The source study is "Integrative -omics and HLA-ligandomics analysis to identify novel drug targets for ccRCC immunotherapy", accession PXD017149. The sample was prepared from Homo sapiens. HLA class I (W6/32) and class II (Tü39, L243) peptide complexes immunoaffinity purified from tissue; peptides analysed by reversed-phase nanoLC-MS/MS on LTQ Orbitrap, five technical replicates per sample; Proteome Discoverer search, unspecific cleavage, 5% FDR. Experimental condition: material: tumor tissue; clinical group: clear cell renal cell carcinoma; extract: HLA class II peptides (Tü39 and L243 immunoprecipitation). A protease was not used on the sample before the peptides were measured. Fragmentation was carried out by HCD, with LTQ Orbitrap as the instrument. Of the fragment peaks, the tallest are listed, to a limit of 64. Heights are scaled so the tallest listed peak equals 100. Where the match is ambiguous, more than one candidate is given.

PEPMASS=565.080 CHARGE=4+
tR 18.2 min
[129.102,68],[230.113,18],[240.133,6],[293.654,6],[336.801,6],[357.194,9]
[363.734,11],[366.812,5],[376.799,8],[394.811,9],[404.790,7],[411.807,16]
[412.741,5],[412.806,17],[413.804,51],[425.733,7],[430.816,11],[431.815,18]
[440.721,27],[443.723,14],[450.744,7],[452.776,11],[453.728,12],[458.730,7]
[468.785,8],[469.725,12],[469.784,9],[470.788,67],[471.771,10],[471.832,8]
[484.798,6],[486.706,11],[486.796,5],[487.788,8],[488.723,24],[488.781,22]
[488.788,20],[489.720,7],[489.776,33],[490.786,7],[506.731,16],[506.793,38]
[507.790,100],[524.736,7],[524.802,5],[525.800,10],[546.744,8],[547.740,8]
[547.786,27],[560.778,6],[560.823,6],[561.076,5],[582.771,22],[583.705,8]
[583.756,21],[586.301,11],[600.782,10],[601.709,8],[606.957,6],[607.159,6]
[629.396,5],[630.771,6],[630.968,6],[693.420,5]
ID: KIKKYRLQQAQKGTPMKPN
ID confidence: 0.60
Observed mass: 2256.291 Da
Interpreted peaks: 230.113 = y2, 293.654 = y5^2, 560.823 = precursor-NH3^4, 561.076 = precursor-NH3^4 13C, 586.301 = y5, 629.396 = b10^2, 693.420 = b11^2